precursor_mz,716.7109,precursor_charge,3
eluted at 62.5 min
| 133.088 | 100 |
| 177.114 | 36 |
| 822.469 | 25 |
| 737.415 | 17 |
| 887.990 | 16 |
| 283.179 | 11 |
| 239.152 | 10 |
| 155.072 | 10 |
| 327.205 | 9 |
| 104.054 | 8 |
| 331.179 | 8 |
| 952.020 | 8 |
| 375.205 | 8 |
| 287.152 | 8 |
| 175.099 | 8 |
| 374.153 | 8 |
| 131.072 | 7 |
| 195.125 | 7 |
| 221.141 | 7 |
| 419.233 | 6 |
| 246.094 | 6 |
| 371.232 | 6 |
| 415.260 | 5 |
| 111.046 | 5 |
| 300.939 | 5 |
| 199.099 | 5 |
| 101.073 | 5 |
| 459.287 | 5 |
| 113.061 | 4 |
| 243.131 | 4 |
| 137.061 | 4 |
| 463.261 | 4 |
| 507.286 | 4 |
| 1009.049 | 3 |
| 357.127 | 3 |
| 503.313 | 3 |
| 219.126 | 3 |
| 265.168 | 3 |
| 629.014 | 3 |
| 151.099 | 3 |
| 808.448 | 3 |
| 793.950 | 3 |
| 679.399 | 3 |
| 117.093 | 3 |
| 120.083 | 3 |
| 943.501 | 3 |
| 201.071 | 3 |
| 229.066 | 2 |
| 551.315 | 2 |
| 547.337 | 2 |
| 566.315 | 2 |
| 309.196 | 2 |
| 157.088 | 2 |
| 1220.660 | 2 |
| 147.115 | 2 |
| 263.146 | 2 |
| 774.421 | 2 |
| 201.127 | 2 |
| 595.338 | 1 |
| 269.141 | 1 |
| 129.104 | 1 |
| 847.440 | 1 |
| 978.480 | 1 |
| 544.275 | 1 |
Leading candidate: MNQMGLPRPMAIELFRPF
Confidence: very strong, 99%
Alternative assignments: n/a
Modifications: none
Chemical formula: C97H154N26O23S3
Precursor error: +12.4 ppm
Bonds covered: 11 of 17
Cleavage: one end was not made by the enzyme
Assigned peaks:
| 133.088 | 100 | [unassigned]
| 177.114 | 36 | [unassigned]
| 822.469 | 25 | [y14^2]
| 737.415 | 17 | [y12^2]
| 887.990 | 16 | [y15^2]
| 283.179 | 11 | [unassigned]
| 239.152 | 10 | [unassigned]
| 155.072 | 10 | [unassigned]
| 327.205 | 9 | [unassigned]
| 104.054 | 8 | [immonium M]
| 331.179 | 8 | [unassigned]
| 952.020 | 8 | [y16^2]
| 375.205 | 8 | [unassigned]
| 287.152 | 8 | [unassigned]
| 175.099 | 8 | [unassigned]
| 374.153 | 8 | [b3]
| 131.072 | 7 | [unassigned]
| 195.125 | 7 | [unassigned]
| 221.141 | 7 | [unassigned]
| 419.233 | 6 | [unassigned]
| 246.094 | 6 | [b2]
| 371.232 | 6 | [unassigned]
| 415.260 | 5 | [unassigned]
| 111.046 | 5 | [unassigned]
| 300.939 | 5 | [unassigned]
| 199.099 | 5 | [unassigned]
| 101.073 | 5 | [immonium Q]
| 459.287 | 5 | [unassigned]
| 113.061 | 4 | [unassigned]
| 243.131 | 4 | [unassigned]
| 137.061 | 4 | [unassigned]
| 463.261 | 4 | [unassigned]
| 507.286 | 4 | [unassigned]
| 1009.049 | 3 | [y17^2]
| 357.127 | 3 | [b3-NH3]
| 503.313 | 3 | [unassigned]
| 219.126 | 3 | [unassigned]
| 265.168 | 3 | [unassigned]
| 629.014 | 3 | [unassigned]
| 151.099 | 3 | [unassigned]
| 808.448 | 3 | [y6]
| 793.950 | 3 | [y13^2]
| 679.399 | 3 | [y5]
| 117.093 | 3 | [unassigned]
| 120.083 | 3 | [immonium F]
| 943.501 | 3 | [b16^2]
| 201.071 | 3 | [unassigned]
| 229.066 | 2 | [b2-NH3]
| 551.315 | 2 | [unassigned]
| 547.337 | 2 | [unassigned]
| 566.315 | 2 | [y4]
| 309.196 | 2 | [unassigned]
| 157.088 | 2 | [unassigned]
| 1220.660 | 2 | [y10]
| 147.115 | 2 | [unassigned]
| 263.146 | 2 | [y2]
| 774.421 | 2 | [unassigned]
| 201.127 | 2 | [unassigned]
| 595.338 | 1 | [unassigned]
| 269.141 | 1 | [unassigned]
| 129.104 | 1 | [unassigned]
| 847.440 | 1 | [unassigned]
| 978.480 | 1 | [unassigned]
| 544.275 | 1 | [unassigned]

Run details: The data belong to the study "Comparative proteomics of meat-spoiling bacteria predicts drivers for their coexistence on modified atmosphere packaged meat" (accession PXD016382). Sample details: material: bacterial cells; medium: meat simulation medium; time: exponential growth phase. Digestion protease: trypsin. The measurements used Q Exactive HF-X as the mass spectrometer and HCD for fragmentation.